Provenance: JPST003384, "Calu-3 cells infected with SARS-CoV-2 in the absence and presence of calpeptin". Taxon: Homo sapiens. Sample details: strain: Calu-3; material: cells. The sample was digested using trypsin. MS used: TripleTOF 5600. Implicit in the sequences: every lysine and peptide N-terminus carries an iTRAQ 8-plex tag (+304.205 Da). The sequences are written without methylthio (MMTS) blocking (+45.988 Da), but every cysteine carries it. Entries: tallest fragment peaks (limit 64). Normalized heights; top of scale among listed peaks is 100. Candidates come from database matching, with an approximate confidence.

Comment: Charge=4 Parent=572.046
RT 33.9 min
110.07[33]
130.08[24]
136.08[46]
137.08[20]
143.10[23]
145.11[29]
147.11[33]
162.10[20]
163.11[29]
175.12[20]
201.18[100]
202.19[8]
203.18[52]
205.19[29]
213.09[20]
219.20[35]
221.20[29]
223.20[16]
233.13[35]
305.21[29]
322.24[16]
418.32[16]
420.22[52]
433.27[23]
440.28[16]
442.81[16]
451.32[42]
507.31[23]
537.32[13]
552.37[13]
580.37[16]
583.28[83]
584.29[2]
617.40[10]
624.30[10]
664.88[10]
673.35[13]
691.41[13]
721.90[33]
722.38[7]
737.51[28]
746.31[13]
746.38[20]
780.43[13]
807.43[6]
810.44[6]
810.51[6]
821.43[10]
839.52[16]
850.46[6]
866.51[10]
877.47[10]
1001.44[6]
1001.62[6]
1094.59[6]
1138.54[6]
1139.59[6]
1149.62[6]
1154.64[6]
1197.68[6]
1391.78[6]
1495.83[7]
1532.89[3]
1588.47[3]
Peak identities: 136.08 = immonium Y | 175.12 = y1 | 305.21 = intact tag | 420.22 = y4 | 507.31 = b3++ | 583.28 = y5 | 664.88 = b6++ | 721.90 = b7++ | 737.51 = b1
Putative peptide: KFEEEGNPYYSSAR
Certainty: firm, 99%
Bonds covered: 7 of 13
Source protein: Methylcrotonoyl-CoA carboxylase beta chain, mitochondrial (MCCC2, Q9HCC0)
Protein positions: 512-525
Stretches of unproven order: F2-E3, E4-G6, P8-Y9, S11-A13